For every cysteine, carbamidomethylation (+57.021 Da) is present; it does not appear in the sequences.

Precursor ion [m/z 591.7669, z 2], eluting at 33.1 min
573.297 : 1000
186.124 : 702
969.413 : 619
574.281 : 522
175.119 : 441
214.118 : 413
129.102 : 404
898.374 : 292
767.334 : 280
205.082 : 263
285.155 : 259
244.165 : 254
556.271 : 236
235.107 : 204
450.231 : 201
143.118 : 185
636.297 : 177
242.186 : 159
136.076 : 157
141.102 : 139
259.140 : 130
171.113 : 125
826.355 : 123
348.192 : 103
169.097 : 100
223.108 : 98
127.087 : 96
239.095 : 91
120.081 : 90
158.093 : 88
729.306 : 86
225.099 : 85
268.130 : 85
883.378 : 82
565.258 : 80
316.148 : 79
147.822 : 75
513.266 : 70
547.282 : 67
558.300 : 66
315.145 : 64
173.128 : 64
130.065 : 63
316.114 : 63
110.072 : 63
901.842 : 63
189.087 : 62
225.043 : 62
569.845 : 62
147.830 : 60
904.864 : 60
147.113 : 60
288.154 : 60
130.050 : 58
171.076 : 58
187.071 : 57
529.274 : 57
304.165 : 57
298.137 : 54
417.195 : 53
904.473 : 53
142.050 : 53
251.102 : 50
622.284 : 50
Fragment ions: y1-NH3+ at 158.09, y1+ at 175.12, a2+ at 186.12, b2+ at 214.12, b3-NH3+ at 268.13, b3+ at 285.16, y4+ at 450.23, y5+ at 565.26, y6+ at 636.30, y7+ at 767.33, y8+ at 898.37, y9+ at 969.41
Ranked matches:
* NVAMMADSTSR - 0.99
Mods: none; Theoretical neutral mass: 1181.5169 Da; Matched intensity: 36%; Cleavages seen: 7 of 10; Species: Phaffia rhodozyma; Neutral mass: 1181.519 Da; Stretches of unproven order: N1-V2, S8-S10

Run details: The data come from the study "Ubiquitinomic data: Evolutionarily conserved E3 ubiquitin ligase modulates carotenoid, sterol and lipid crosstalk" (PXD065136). Organism of origin: Phaffia rhodozyma. Sample conditions: strain: CBS 6938; genotype: wild type; material: cells; time: 12 h culture; extract: K-ε-GG ubiquitin remnant peptide enrichment. Cleaved with trypsin. The peptide ions were fragmented by HCD; the mass spectrometer was Q Exactive HF-X.